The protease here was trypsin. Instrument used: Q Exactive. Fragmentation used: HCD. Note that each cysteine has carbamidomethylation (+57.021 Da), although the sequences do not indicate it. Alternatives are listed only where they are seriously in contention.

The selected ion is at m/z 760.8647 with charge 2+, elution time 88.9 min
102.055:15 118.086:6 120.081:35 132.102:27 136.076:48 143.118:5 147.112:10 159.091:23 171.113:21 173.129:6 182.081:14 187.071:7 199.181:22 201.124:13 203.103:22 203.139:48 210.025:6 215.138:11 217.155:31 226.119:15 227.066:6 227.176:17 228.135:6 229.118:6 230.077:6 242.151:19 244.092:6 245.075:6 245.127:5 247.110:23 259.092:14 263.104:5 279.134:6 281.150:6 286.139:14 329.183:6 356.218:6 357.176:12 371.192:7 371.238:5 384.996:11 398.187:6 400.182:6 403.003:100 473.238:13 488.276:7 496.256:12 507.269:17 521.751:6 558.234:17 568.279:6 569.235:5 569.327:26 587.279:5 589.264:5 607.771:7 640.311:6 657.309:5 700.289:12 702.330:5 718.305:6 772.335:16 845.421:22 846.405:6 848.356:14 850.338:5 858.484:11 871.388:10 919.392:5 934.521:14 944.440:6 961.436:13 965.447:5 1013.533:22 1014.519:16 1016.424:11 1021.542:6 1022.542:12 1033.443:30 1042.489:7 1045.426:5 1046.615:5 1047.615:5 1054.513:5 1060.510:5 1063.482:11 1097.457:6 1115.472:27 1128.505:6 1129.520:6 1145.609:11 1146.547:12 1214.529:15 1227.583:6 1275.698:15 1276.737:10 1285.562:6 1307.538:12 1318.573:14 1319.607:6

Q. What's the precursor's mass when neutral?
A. Subtract 1.00728 from the m/z and multiply the result by 2: 1519.715 Da.

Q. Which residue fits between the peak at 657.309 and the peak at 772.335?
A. gap=115.026; residue=aspartate (D); residue mass=115.027

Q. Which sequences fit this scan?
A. LLEDGEDFNLGDAL, probability 0.99

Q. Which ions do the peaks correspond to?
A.
203.139 → y2+
120.081 → imm(F)
1033.443 → b9+
132.102 → y1+
199.181 → a2+
227.176 → b2+
772.335 → b7+
102.055 → imm(E)
286.139 → internal LGD
1318.573 → b12+
357.176 → y4-H2O+
1016.424 → b9-NH3+
488.276 → y5+
846.405 → y8-H2O+
244.092 → internal GDA
400.182 → internal NLGD
356.218 → b3+
657.309 → b6+

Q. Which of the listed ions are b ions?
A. b2, b3, b6, b7, b9 and b12.

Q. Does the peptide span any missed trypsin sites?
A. No missed sites.